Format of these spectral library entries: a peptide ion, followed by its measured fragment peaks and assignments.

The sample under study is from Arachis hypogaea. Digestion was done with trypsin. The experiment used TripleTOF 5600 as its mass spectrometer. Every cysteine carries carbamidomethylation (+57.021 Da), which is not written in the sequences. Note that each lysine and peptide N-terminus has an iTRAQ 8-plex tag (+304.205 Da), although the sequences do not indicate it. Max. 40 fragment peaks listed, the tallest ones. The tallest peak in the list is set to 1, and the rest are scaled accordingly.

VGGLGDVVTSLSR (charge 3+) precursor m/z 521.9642
110.070=0.442,
136.078=0.183,
141.098=0.294,
158.097=0.172 <y1-NH3>,
163.106=0.233,
175.119=0.321 <y1>,
183.146=0.152,
189.091=0.197,
201.182=0.520,
202.122=0.167,
219.191=0.292,
245.132=0.214 <y2-NH3>,
285.199=0.244,
305.213=0.206 <tag ion>,
362.241=0.214,
404.275=0.589 <b1>,
420.220=0.159,
420.247=0.291,
451.311=0.382,
461.303=0.370 <b2>,
462.267=0.411 <y4>,
505.322=0.155,
518.297=0.274,
518.310=0.458,
518.327=0.489 <b3>,
518.350=0.153,
561.819=0.167,
563.308=0.980 <y5>,
563.332=0.214,
662.364=0.366 <y6>,
662.404=0.306,
663.387=0.232,
761.432=0.152 <y7>,
803.418=0.183,
803.460=1.000 <b6>,
867.489=0.306,
896.456=0.274,
933.513=0.226 <y9>,
1259.673=0.312,
1372.741=0.243
P(correct): 99%

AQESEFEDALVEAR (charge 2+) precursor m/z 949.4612
141.096=0.085,
143.106=0.122,
145.105=0.101,
147.112=0.096,
175.120=0.165 <y1>,
201.183=0.243,
203.187=0.102,
205.192=0.085,
219.188=0.123,
246.157=0.356 <y2>,
305.211=0.133 <tag ion>,
376.241=0.385,
376.258=0.225 <b1>,
504.297=0.129 <b2>,
605.250=0.116,
633.333=0.096,
633.360=0.128 <b3>,
658.382=1.000 <y6>,
661.394=0.122,
710.934=0.085,
802.993=0.155,
849.409=0.121 <b5>,
902.456=0.143 <y8>,
940.460=0.149 <precursor-H2O++>,
1141.474=0.138,
1142.530=0.096,
1240.534=0.165,
1240.560=0.080 <b8>,
1240.584=0.300,
1240.622=0.138,
1265.573=0.170,
1265.617=0.117 <y11>,
1311.611=0.176 <b9>,
1394.641=0.181 <y12>,
1394.676=0.144,
1424.638=0.144,
1424.708=0.085 <b10>,
1533.933=0.123,
1704.040=0.134,
1892.005=0.100
P(correct): 99%

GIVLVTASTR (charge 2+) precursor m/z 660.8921
110.071=0.154,
141.097=0.143,
143.101=0.225,
145.102=0.296,
163.109=0.155,
171.111=0.130,
175.120=0.155 <y1>,
200.135=0.142,
201.173=0.215,
201.184=0.202,
203.185=0.226,
219.189=0.323,
221.193=0.131,
228.137=0.142,
270.185=0.179,
305.220=0.140,
362.229=0.458 <b1>,
447.323=0.158 <a2>,
451.308=0.272,
475.313=0.166 <b2>,
548.359=0.213,
548.384=0.201,
574.378=0.201 <b3>,
607.407=0.236,
619.366=0.180,
687.481=0.130 <b4>,
747.459=0.248 <y7>,
748.398=0.131,
748.418=0.261,
846.526=0.188 <y8>,
904.475=0.130,
959.567=0.164 <y9>,
972.577=0.132,
1016.577=0.238,
1016.612=0.738,
1016.654=0.226,
1102.640=0.179,
1178.716=0.215,
1320.792=1.000,
1320.837=0.321
P(correct): 99%